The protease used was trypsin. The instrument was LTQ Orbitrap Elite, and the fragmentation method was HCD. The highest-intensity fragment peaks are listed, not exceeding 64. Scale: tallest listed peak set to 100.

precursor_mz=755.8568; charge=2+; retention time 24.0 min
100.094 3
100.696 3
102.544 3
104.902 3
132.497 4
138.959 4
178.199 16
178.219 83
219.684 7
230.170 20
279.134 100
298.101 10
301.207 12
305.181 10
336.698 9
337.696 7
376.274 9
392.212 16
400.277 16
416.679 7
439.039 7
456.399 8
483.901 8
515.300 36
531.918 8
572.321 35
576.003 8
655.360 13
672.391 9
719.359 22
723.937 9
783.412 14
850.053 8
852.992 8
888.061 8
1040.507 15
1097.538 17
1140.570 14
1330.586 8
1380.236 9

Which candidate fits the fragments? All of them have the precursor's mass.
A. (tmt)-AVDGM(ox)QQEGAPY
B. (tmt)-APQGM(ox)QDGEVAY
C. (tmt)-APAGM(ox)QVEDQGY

(A)
The b and y ion matches total 6 for A, 1 for B and 1 for C.

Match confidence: 0.99
What each peak is: {"279.134": "y2+", "515.300": "b3+", "572.321": "b4+", "719.359": "b5+", "230.170": "whole tag", "1097.538": "b9-CH4SO+", "400.277": "b2+", "655.360": "b5-CH4SO+", "301.207": "b1+"}